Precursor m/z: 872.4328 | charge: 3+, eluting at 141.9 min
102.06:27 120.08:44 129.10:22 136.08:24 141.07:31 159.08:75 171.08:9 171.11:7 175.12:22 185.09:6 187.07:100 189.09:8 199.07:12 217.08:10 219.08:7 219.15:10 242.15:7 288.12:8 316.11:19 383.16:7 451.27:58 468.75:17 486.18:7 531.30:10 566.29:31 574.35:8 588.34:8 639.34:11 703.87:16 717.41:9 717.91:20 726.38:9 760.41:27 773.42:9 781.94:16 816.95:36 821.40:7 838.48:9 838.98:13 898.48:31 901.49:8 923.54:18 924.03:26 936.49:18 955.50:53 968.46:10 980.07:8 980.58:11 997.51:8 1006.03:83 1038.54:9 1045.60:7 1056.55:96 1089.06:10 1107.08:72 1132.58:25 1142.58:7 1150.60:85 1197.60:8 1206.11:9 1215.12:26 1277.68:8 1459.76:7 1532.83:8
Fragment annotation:
m/z 175.12: y1 +R
m/z 451.27: y3 +IY
m/z 566.29: y4 +D
m/z 936.49: y7 +RVD
m/z 468.75: y7^2
m/z 1277.68: y10 +LID
m/z 639.34: y10^2
m/z 703.87: y11^2 +E
m/z 760.41: y12^2 +I
m/z 816.95: y13^2 +L
m/z 898.48: y14^2 +Y
m/z 955.50: y15^2 +N
m/z 1006.03: y16^2 +T
m/z 1056.55: y17^2 +T
m/z 1107.08: y18^2 +T
m/z 1150.60: y19^2 +S
m/z 1215.12: y20^2 +E
m/z 187.07: b2 +GE
m/z 316.11: b3 +E
m/z 997.51: y16-NH3^2
m/z 1206.11: y20-H2O^2
m/z 486.18: b5-H2O
m/z 159.08: a2
m/z 288.12: a3
m/z 171.08: int. ST-H2O
m/z 189.09: int. ST
m/z 199.07: int. ES-H2O
m/z 217.08: int. ES
m/z 102.06: imm(E)
m/z 136.08: imm(Y)
Putative peptide: GEESTTTNYLIELIDRVDDIYR
Match confidence: high
Not ruled out: none in contention
Modified residues: none; Precursor mass error: +0.1 ppm; Intensity explained: 71%; Protein match: Disintegrin and metalloproteinase domain-containing protein 17 (Adam17, Q9Z0F8); Taxon: Mus musculus; Observed mass: 2614.277 Da

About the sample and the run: Origin (species): Mus musculus. Recorded for this sample: genotype: wild type; material: bladder; extract: integral membrane fraction (carbonate-extracted); time: adult. Protease: trypsin.